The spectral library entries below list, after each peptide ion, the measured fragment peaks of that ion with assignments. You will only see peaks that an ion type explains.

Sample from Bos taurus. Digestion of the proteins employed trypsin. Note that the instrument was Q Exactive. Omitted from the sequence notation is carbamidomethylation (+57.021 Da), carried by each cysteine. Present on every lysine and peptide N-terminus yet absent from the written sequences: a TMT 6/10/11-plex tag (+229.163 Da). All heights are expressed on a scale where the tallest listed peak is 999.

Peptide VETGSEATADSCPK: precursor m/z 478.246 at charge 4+
102.055		223 <imm. E>
133.043		304 <imm. C(cam)>
145.097		124 <AT-28 internal>
155.081		70 <AT-18 internal>
173.092		147 <AT internal>
187.071		37 <AD internal>
199.071		72 <SE-18 internal>
203.067		58 <DS internal>
217.083		39 <SE internal>
230.170		607 <intact tag>
237.168		265 <y2^2>
270.109		29 <ETG-18 internal>
288.118		85 <ETG internal>
301.244		53 <a1>
329.238		103 <b1>
376.276		554 <y1>
430.287		34 <a2>
458.281		169 <b2>
473.329		999 <y2>
541.319		38 <b3-18>
559.329		88 <b3>
616.350		215 <b4>
633.362		46 <y3>
675.387		43 <a5>
685.373		131 <b5-18>
703.383		134 <b5>
720.392		39 <y4>
804.427		52 <a6>
814.416		40 <b6-18>
832.425		188 <b6>
835.416		29 <y5>
885.455		33 <b7-18>
903.459		88 <b7>
986.507		39 <b8-18>
Conf.: 99%

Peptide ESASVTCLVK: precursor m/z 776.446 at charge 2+
133.043		54 <imm. C(cam)>
230.170		999 <intact tag>
262.085		32 <TC internal>
331.218		207 <a1>
359.213		356 <b1>
375.170		35 <TCL internal>
376.276		637 <y1>
418.250		66 <a2>
428.230		26 <b2-18>
446.245		204 <b2>
475.344		226 <y2>
489.288		80 <a3>
517.282		194 <b3>
576.318		52 <a4>
586.304		50 <b4-18>
588.428		119 <y3>
604.314		330 <b4>
675.387		91 <a5>
685.372		64 <b5-18>
703.382		190 <b5>
748.460		119 <y4>
767.441		92 <parent-18^2>
786.419		39 <b6-18>
804.430		132 <b6>
849.506		223 <y5>
936.466		70 <a7>
946.453		42 <b7-18>
948.577		58 <y6>
964.461		158 <b7>
1035.605		100 <y7>
1049.544		41 <a8>
1077.543		153 <b8>
1106.646		58 <y8>
1176.614		137 <b9>
1193.674		109 <y9>
Conf.: 99%

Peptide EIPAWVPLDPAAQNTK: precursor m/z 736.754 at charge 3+
101.072		99 <imm. Q>
141.102		221 <PA-28 internal>
159.092		761 <imm. W>
169.097		337 <PA internal>
169.134		84 <VP-28 internal>
183.149		329 <IP-28 internal>
185.092		84 <DP-28 internal>
197.129		68 <VP internal>
211.144		157 <IP internal>
213.087		121 <DP internal>
230.170		999 <intact tag>
240.135		142 <PAA internal>
284.124		107 <DPA internal>
326.171		606 <PLD internal>
331.218		77 <a1>
359.213		432 <b1>
368.193		71 <PAAQ internal>
376.276		495 <y1>
444.303		136 <a2>
472.297		676 <b2>
477.324		219 <y2>
479.780		181 <y7^2>
569.350		83 <b3>
591.367		341 <y3>
612.392		87 <a4>
640.387		690 <b4>
702.399		107 <y4-17>
719.425		249 <y4>
790.462		229 <y5>
798.471		281 <a5>
826.466		602 <b5>
861.502		94 <y6>
925.534		398 <b6>
958.553		416 <y7>
1073.580		86 <y8>
1283.723		115 <y10>
Conf.: 99%